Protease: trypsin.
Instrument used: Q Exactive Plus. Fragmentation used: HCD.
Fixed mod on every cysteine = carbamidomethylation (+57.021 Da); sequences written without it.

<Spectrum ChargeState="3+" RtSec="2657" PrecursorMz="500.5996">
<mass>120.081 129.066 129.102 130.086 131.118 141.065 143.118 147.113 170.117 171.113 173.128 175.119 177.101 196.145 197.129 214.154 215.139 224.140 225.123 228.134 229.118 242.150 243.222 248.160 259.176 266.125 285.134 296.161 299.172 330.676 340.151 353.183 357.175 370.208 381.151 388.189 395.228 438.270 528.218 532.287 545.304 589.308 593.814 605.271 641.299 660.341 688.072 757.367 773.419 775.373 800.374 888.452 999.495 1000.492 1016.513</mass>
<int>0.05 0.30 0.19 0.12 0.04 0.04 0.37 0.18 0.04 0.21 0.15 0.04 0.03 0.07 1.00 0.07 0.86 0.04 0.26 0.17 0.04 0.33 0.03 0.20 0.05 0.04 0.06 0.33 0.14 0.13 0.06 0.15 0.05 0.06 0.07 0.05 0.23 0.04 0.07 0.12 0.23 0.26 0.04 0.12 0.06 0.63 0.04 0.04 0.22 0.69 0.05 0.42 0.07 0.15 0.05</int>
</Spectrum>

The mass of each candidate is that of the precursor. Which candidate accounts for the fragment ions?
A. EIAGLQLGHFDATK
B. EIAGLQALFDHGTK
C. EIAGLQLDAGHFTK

EIAGLQLDAGHFTK, listed as C.

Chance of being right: 99%
Peak identities: 120.081 [F immonium], 129.066 [int(AG)], 129.102 [y1-H2O], 130.086 [y1-NH3], 143.118 [int(GL-CO)], 147.113 [y1], 171.113 [int(GL)], 214.154 [int(LQ-CO)], 215.139 [a2], 225.123 [b2-H2O], 229.118 [int(LD)], 242.150 [int(LQ)], 248.160 [y2], 266.125 [int(AGH)], 285.134 [int(HF)], 296.161 [b3-H2O], 299.172 [int(GLQ)], 330.676 [y6^2+], 353.183 [b4-H2O], 357.175 [int(QLD)], 370.208 [int(AGLQ)], 381.151 [int(DAGH)], 388.189 [y7^2+], 395.228 [y3], 532.287 [y4], 589.308 [y5], 593.814 [y11^2+], 660.341 [y6], 757.367 [y7-H2O], 775.373 [y7], 888.452 [y8], 999.495 [y9-NH3], 1016.513 [y9]